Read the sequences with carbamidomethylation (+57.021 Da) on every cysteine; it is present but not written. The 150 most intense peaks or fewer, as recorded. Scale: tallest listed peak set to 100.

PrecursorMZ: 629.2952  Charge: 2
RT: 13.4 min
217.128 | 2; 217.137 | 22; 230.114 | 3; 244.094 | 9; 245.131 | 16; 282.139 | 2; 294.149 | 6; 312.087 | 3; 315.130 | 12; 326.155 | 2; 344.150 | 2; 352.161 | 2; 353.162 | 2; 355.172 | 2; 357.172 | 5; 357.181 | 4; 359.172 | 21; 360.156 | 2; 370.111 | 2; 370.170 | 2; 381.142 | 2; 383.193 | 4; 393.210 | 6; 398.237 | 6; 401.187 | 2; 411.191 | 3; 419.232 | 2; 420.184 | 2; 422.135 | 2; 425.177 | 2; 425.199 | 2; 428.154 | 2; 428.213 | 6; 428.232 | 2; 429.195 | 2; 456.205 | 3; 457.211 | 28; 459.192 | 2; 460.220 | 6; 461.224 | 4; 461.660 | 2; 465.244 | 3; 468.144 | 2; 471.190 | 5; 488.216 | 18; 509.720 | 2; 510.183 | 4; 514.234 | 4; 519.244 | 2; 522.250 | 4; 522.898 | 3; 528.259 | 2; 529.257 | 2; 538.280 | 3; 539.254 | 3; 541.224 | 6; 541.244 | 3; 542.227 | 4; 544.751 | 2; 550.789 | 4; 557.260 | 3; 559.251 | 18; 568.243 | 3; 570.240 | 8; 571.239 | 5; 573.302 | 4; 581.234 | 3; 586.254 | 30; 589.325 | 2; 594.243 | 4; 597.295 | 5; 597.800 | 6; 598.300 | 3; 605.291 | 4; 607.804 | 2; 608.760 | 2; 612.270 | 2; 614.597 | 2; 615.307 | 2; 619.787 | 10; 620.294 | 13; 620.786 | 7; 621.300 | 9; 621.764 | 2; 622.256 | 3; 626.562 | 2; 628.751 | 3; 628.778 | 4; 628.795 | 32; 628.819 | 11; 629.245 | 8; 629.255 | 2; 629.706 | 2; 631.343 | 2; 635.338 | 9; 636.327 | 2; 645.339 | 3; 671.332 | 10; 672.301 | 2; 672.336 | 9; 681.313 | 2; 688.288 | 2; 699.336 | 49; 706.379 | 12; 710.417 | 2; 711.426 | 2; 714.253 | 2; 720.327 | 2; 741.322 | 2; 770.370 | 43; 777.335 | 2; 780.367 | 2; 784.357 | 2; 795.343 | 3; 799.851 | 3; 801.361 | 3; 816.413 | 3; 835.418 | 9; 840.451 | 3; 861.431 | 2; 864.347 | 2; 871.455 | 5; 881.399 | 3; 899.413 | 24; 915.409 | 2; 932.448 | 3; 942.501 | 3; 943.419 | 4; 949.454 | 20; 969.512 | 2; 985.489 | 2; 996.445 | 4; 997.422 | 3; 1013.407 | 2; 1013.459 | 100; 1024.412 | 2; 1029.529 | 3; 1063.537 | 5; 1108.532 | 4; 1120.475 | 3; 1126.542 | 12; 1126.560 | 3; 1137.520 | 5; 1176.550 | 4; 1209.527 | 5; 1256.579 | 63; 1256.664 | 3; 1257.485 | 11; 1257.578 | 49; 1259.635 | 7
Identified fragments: 1013.459 (y8), 1257.578 (prec), 699.336 (y5), 770.370 (y6), 586.254 (y4), 457.211 (y3), 899.413 (y7), 217.137 (a2), 359.172 (b3), 949.454 (y8-CH4SO), 559.251 (b5), 488.216 (b4), 245.131 (b2), 620.294 (prec-H2O^2+), 315.130 (int(NEA)), 706.379 (y6-CH4SO), 1126.542 (y9), 244.094 (int(NE)), 835.418 (y7-CH4SO), 635.338 (y5-CH4SO), 294.149 (y2), 460.220 (a4), 428.213 (int(INEA)), 597.800 (prec-CH4SO^2+ 13C), 393.210 (y3-CH4SO), 471.190 (b4-NH3), 597.295 (prec-CH4SO^2+), 1108.532 (y9-H2O), 461.224 (a4 13C), 541.244 (b5-H2O), 568.243 (y4-H2O), 881.399 (y7-H2O), 598.300 (prec-CH4SO^2+ 13C2), 784.357 (b7-NH3)
Rank 1: MINEALEYM[Oxidation]K
Est. probability: 99%
Mods: oxidation on M9; Monoisotopic mass: 1256.5781 Da; Mass error: -1.8 ppm; Bonds covered: 8 of 9; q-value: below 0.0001; Protein: 3-isopropylmalate dehydratase large subunit (leuC, B2UPW8); Observed mass: 1256.576 Da; Order not shown by the fragments: M9-K10

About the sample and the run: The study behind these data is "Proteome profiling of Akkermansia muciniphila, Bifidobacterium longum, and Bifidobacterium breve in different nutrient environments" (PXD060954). Sample: Akkermansia muciniphila ATCC BAA-835. Experimental condition: strain: ATCC BAA-835; treatment: monoculture; medium: BHI base medium; material: cell pellet; time: 24 h. Protein cleavage by trypsin. Data acquired on timsTOF Pro.